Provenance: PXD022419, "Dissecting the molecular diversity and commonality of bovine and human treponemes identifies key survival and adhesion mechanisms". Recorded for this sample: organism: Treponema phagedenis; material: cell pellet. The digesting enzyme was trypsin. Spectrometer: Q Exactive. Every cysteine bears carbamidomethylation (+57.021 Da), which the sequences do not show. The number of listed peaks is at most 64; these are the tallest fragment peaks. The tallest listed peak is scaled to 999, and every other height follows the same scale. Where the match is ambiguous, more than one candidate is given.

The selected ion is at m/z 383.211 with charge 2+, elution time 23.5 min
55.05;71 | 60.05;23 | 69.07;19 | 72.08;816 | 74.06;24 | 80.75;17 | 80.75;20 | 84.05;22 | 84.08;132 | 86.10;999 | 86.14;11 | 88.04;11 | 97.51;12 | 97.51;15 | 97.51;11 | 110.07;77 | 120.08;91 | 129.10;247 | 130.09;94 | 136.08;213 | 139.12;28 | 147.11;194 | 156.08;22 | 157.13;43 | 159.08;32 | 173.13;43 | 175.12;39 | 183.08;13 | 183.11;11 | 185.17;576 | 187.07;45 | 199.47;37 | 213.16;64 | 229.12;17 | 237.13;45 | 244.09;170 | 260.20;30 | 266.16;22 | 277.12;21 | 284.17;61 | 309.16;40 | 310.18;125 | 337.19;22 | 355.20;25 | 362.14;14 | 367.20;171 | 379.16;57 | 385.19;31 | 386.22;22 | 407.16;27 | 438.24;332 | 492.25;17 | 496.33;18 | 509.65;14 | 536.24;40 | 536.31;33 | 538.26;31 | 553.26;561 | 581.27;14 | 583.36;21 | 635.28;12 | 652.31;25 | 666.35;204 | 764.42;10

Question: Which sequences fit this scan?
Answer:
1. VIDAGYK	99%

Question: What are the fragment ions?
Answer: immonium V at 72.08 | immonium K-NH3 at 84.08 | immonium L/I at 86.10 | immonium D at 88.04 | y1-H2O at 129.10 | y1-NH3 at 130.09 | immonium Y at 136.08 | y1 at 147.11 | int. DA-CO at 159.08 | a2 at 185.17 | int. DA at 187.07 | b2 at 213.16 | int. ID at 229.12 | int. DAG at 244.09 | y2 at 310.18 | y3 at 367.20 | int. DAGY at 407.16 | y4 at 438.24 | y5-NH3 at 536.24 | y5 at 553.26 | y6 at 666.35

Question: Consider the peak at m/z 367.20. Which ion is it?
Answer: Ion y3 is the peak at m/z 367.20: the last 3 residues (GYK), charge 1+.